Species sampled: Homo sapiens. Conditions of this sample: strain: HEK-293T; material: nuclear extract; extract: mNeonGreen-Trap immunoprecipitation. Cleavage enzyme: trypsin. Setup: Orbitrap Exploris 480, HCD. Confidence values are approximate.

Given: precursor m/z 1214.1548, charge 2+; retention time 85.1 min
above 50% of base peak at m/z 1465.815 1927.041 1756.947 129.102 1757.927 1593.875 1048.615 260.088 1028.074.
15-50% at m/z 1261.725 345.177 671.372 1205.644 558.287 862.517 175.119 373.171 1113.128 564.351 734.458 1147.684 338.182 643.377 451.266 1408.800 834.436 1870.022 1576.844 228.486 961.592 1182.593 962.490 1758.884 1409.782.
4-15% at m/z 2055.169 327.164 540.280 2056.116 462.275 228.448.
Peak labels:
175.119,y1 +R
338.182,y2 +Y
451.266,y3 +I
564.351,y4 +I
734.458,y6 +GI
862.517,y7 +Q
961.592,y8 +V
1048.615,y9 +S
1147.684,y10 +V
1261.725,y11 +N
1408.800,y12 +F
1465.815,y13 +G
1593.875,y14 +Q
1756.947,y15 +Y
1870.022,y16 +L
1927.041,y17 +G
1028.074,y18 2+ +K
1113.128,y20 2+ +GI
260.088,b3 +SDG
373.171,b4 +I
558.287,b6 +KG
671.372,b7 +L
834.436,b8 +Y
962.490,b9 +Q
1576.844,y14-NH3
540.280,b6-H2O
345.177,a4
643.377,a7
1205.644,p-NH3 2+
Likeliest peptide: SDGIKGLYQGFNVSVQGIIIYR
Confidence in the match: firm
PTMs: none
Formula: C111H175N29O32
Monoisotopic mass: 2426.2958 Da
Precursor error: -0.3 ppm
Intensity explained: 79%
From protein: ADP/ATP translocase 2 (SLC25A5, P05141)
Order not fixed by the main ion series: S1-D2, G17-I18